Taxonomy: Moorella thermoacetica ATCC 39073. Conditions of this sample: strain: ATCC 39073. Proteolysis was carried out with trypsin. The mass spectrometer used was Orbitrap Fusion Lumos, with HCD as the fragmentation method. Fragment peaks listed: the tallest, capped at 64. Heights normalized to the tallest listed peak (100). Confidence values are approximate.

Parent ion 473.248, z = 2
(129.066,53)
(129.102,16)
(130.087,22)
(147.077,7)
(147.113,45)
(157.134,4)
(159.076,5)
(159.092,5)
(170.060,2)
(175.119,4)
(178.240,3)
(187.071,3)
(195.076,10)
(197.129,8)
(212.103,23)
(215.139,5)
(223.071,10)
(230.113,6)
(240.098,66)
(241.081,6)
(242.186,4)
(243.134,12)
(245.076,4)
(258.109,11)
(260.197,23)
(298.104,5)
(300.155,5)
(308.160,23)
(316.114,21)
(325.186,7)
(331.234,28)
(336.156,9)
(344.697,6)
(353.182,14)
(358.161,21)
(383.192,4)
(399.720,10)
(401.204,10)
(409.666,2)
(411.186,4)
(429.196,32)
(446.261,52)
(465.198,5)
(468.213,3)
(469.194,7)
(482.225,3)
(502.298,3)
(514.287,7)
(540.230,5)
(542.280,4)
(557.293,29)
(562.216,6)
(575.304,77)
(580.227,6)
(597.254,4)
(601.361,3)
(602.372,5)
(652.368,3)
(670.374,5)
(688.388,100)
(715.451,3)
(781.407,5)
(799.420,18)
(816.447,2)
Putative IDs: {"EQLEDAIK": "99%"}
Mods: none
Elemental formula: C40H68N10O16
Monoisotopic mass: 944.4815 Da
Explained intensity: 72%
From protein: Elongation factor P (efp, Q2RI92)
Residues: 96-103
Species: Moorella thermoacetica
Peaks accounted for: 147.113: y1 | 260.197: y2 | 331.234: y3 | 446.261: y4 | 575.304: y5 | 688.388: y6 | 344.697: y6^2 | 816.447: y7 | 258.109: b2 | 129.102: y1-H2O | 130.087: y1-NH3 | 242.186: y2-H2O | 557.293: y5-H2O | 670.374: y6-H2O | 799.420: y7-NH3 | 399.720: y7-H2O^2 | 240.098: b2-H2O | 241.081: b2-NH3 | 353.182: b3-H2O | 482.225: b4-H2O | 597.254: b5-H2O | 230.113: a2 | 159.076: DA-CO internal | 187.071: DA internal | 215.139: LE-CO internal | 243.134: LE internal | 245.076: ED internal | 298.104: EDA-H2O internal | 300.155: DAI internal | 316.114: EDA internal | 358.161: LED internal | 429.196: LEDA internal